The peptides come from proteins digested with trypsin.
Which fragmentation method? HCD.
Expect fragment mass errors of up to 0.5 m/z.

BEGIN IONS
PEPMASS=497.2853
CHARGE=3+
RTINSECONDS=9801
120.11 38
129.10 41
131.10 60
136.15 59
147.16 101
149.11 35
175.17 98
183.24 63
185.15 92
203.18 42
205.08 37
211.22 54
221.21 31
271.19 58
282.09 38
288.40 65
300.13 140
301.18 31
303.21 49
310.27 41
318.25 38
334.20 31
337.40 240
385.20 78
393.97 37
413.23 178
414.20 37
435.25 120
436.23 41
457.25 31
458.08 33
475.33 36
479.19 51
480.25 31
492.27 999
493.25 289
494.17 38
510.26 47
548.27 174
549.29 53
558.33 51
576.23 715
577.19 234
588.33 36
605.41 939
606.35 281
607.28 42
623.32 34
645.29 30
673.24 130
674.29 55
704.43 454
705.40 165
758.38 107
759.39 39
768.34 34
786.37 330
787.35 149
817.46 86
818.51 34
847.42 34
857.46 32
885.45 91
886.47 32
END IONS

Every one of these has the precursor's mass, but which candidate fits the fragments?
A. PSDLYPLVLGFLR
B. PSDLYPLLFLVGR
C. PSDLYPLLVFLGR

The answer is A. Matching the b and y ions to the spectrum gives 16 for A, 10 for B and 11 for C.

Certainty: firm, 99%
Annotated peaks: 120.11 (imm. F) | 136.15 (imm. Y) | 175.17 (y(1)) | 185.15 (b(2)) | 271.19 (y(2)-NH3) | 282.09 (b(3)-H2O) | 300.13 (b(3)) | 303.21 (y(5) 2+) | 337.40 (b(6) 2+) | 413.23 (b(4)) | 414.20 (b(4) 13C) | 435.25 (y(3)) | 436.23 (y(3) 13C) | 492.27 (y(4)) | 493.25 (y(4) 13C) | 548.27 (a(5)) | 558.33 (b(5)-H2O) | 576.23 (b(5)) | 577.19 (b(5) 13C) | 588.33 (y(5)-NH3) | 605.41 (y(5)) | 606.35 (y(5) 13C) | 673.24 (b(6)) | 674.29 (b(6) 13C) | 704.43 (y(6)) | 705.40 (y(6) 13C) | 768.34 (b(7)-H2O) | 786.37 (b(7)) | 787.35 (b(7) 13C) | 817.46 (y(7)) | 818.51 (y(7) 13C) | 885.45 (b(8)) | 886.47 (b(8) 13C)